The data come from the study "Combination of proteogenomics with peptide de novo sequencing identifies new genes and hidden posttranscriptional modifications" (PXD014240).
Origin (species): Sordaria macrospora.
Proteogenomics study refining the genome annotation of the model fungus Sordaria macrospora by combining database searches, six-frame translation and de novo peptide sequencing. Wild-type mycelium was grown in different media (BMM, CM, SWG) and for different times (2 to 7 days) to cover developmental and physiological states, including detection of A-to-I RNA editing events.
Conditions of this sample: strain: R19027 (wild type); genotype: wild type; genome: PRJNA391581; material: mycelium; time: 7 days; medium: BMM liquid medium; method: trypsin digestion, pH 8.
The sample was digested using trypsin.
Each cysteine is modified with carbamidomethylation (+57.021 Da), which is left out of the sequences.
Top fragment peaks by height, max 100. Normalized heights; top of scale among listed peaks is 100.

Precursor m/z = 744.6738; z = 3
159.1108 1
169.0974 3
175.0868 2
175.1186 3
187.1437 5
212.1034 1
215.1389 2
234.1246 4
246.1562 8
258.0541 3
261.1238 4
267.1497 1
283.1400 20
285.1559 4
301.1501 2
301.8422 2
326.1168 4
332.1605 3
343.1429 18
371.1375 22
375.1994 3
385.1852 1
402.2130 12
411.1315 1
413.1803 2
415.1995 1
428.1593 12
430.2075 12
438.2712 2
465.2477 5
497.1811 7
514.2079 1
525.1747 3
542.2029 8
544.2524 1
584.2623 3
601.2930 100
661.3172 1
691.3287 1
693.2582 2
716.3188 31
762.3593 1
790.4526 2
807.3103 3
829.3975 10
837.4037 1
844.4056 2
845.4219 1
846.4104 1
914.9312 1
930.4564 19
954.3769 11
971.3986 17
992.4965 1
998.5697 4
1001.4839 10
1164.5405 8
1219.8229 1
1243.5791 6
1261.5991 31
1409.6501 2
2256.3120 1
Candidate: CN[Ammonia-loss]LGNPANFPYATIDPEEAR [likely, 75%]
Peak assignments: 175.1186 -> y(1), 246.1562 -> y(2), 375.1994 -> y(3), 601.2930 -> y(5), 301.1501 -> y(5)^2+, 716.3188 -> y(6), 829.3975 -> y(7), 415.1995 -> y(7)^2+, 930.4564 -> y(8), 1001.4839 -> y(9), 1164.5405 -> y(10), 1261.5991 -> y(11), 691.3287 -> y(19)^3+, 258.0541 -> b(2), 371.1375 -> b(3), 428.1593 -> b(4), 542.2029 -> b(5), 971.3986 -> b(9), 584.2623 -> y(5)-NH3, 1243.5791 -> y(11)-H2O, 837.4037 -> y(15)-NH3^2+, 411.1315 -> b(4)-NH3, 525.1747 -> b(5)-NH3, 693.2582 -> b(7)-NH3, 807.3103 -> b(8)-NH3, 954.3769 -> b(9)-NH3, 343.1429 -> a(3), 514.2079 -> a(5), 169.0974 -> internal PA, 187.1437 -> internal TI-CO, 212.1034 -> internal NP, 215.1389 -> internal TI, 261.1238 -> internal PY, 283.1400 -> internal NPA, 285.1559 -> internal LGN, 332.1605 -> internal PYA, 430.2075 -> internal PANF, 661.3172 -> internal PYATID